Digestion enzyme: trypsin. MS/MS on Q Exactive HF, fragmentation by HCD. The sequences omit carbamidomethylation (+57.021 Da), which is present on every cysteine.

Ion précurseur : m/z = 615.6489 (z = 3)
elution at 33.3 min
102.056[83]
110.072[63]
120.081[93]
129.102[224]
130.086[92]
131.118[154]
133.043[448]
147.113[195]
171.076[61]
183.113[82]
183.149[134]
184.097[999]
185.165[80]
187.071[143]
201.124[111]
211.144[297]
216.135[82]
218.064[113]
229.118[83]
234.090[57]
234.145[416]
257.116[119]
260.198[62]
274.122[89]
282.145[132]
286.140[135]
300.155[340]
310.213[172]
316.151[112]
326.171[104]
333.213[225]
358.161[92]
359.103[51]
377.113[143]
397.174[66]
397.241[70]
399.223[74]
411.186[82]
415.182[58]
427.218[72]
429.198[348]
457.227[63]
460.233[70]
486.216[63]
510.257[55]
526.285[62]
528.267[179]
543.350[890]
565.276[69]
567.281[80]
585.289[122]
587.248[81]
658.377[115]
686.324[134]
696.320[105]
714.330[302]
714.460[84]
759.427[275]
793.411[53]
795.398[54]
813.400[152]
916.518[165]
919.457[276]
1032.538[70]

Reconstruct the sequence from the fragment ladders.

The 3+ precursor at m/z 615.6489 corresponds to a neutral mass of 1843.925 Da.

y series from the C-terminal end, starting value H2O + H+ (19.018):
y1 147.113: +128.095 = K
y2 234.145: +87.032 = S
y3 333.213: +99.068 = V
y5 543.350: +210.137 = a mass that would fit L/I + P
y6 658.377: +115.027 = D
y7 759.427: +101.050 = T
y8 919.457: +160.030 = C(+57.02)
y9 1032.538: +113.081 = L/I
End of the y ladder to MH+: 812.39 = an unresolved gap

The b ladder begins at 1.007 (a proton) and is read from the N-terminus:
b2 300.155: +299.148 = a mass that would fit L/I + W
b3 429.198: +129.043 = E
b4 528.267: +99.069 = V
b5 585.289: +57.022 = G
b6 714.330: +129.041 = E
b7 813.400: +99.070 = V

So far the sequence reads [gap 299.148]EVGEVLCTD[gap 210.137]VSK, with masses in place of the unread parts. I and L are not distinguished.

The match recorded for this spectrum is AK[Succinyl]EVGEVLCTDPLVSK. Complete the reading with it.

299.148: AK[Succinyl], 299.148 by calculation
210.137: PL, 210.137 by calculation
Whole peptide: calculated 1843.924 Da, measured 1843.925.

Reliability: 99%
Ion assignments: y1 = 147.113; y2 = 234.145; y3 = 333.213; y5 = 543.350; y6 = 658.377; y7 = 759.427; y8 = 919.457; y8++ = 460.233; y9 = 1032.538; b2 = 300.155; b3 = 429.198; b4 = 528.267; b5 = 585.289; b6 = 714.330; b7 = 813.400; y1-H2O = 129.102; y1-NH3 = 130.086; y2-H2O = 216.135; b2-H2O = 282.145; b3-H2O = 411.186; b4-H2O = 510.257; b5-H2O = 567.281; b6-H2O = 696.320; internal PL-CO = 183.149; internal GE = 187.071; internal EV-CO = 201.124; internal PL = 211.144; internal EV = 229.118; internal LC = 274.122; internal EVG = 286.140; internal PLV = 310.213; internal DPL = 326.171; internal K[Succinyl]E = 358.161; internal CTD-H2O = 359.103; internal CTD = 377.113; internal GEVL = 399.223; internal EVGE = 415.182; internal TDPL = 427.218; internal K[Succinyl]EV = 457.227; immonium E = 102.056; immonium C(cam) = 133.043